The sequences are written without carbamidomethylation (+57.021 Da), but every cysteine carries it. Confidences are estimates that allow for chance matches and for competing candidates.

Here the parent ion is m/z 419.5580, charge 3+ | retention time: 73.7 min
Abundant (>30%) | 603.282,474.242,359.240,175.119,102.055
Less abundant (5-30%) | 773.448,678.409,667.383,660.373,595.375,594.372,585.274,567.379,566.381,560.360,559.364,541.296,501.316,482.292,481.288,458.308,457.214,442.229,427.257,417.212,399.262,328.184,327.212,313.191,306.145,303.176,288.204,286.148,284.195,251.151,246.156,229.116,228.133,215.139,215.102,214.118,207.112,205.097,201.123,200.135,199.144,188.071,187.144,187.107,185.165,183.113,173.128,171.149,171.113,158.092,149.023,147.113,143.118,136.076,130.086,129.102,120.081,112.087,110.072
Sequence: IDVVNLEGNQR [99%]
Precursor error: +0.1 ppm; Bond coverage: 8 of 10; Source protein: Low-density lipoprotein receptor-related protein 2 (Lrp2, A2ARV4); Location: 490-500; Residues whose order the peaks leave open: I1-D2, G8-N9
Ion assignments: [(474.242, "y(4)"), (175.119, "y(1)"), (102.055, "imm E"), (603.282, "y(5)"), (328.184, "b(3)"), (585.274, "y(5)-H2O"), (229.116, "b(2)"), (541.296, "b(5)"), (201.123, "a(2)"), (158.092, "y(1)-NH3"), (286.148, "y(2)-NH3"), (427.257, "b(4)"), (457.214, "y(4)-NH3"), (303.176, "y(2)"), (112.087, "imm R-NH3"), (399.262, "a(4)")]
Probably co-isolated: GIRPGLTTVLAR, charge 3, m/z 418.59; its peaks: b(2) 171.113, y(2) 246.156, b(3) 327.212, y(3) 359.240, y(4) 458.308, b(5) 481.288, b(6) 594.372

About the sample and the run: Species of origin: Mus musculus. Experimental condition: genotype: wild type; material: kidney; extract: integral membrane fraction (carbonate-extracted); time: adult. enzyme=trypsin.